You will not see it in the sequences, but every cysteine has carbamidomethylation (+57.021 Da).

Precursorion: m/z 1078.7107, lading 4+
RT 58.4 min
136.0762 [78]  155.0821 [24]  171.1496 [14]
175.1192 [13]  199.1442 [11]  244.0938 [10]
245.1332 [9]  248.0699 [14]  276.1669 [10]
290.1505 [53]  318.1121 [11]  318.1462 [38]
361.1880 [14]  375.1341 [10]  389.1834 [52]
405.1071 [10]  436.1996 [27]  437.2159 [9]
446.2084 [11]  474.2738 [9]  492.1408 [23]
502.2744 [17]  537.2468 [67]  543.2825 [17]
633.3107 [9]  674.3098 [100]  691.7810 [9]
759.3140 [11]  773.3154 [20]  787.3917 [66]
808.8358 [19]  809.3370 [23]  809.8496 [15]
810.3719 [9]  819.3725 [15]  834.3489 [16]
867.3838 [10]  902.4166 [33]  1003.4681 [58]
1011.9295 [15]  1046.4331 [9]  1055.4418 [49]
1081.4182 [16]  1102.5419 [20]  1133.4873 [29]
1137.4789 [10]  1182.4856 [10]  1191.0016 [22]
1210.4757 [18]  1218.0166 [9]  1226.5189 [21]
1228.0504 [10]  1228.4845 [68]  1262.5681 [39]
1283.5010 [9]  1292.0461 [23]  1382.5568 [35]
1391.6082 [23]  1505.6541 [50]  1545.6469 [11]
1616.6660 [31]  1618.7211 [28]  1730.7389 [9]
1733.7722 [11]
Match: VVGDTAMCSCFPGYAIMADGVSCEDINECVTDLHTCTR
Match probability: 99%
Monoisotopic mass: 4310.7815 Da | Precursor error: +7.5 ppm | Matched intensity: 83% | Bond coverage: 28 of 37 | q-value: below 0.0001 | Precursor neutral mass: 4310.814 Da
Ion assignments:
mz,ion
136.0762,Imm-Y
155.0821,PG internal
171.1496,a2+
175.1192,y1+
199.1442,b2+
244.0938,NE internal
245.1332,IM internal
248.0699,CS internal
276.1669,y2+
318.1121,MAD internal
318.1462,PGY internal
375.1341,MADG internal
389.1834,PGYA internal
405.1071,CED internal
436.1996,y3+
492.1408,SCED internal
537.2468,y4+
543.2825,b6+
633.3107,PGYAIM internal
674.3098,b7+
787.3917,y6+
834.3489,b8+
867.3838,y14++
902.4166,y7+
1003.4681,y8+
1011.9295,y16++
1046.4331,y17-H2O++
1055.4418,y17++
1081.4182,b10+
1102.5419,y9+
1133.4873,y19++
1182.4856,y20-NH3++
1191.0016,y20++
1210.4757,b11-H2O+
1218.0166,y21-NH3++
1226.5189,y21++
1228.4845,b11+
1262.5681,y10+
1292.0461,y22++
1382.5568,b13+
1391.6082,y11+
1505.6541,y12+
1545.6469,b14+
1616.6660,b15+
1618.7211,y13+
1730.7389,y30-H2O++
1733.7722,y14+

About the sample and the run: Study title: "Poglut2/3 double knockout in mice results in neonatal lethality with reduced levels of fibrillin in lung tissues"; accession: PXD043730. The biological material was derived from Mus musculus. Protease: trypsin. MS/MS on Q Exactive, fragmentation by HCD.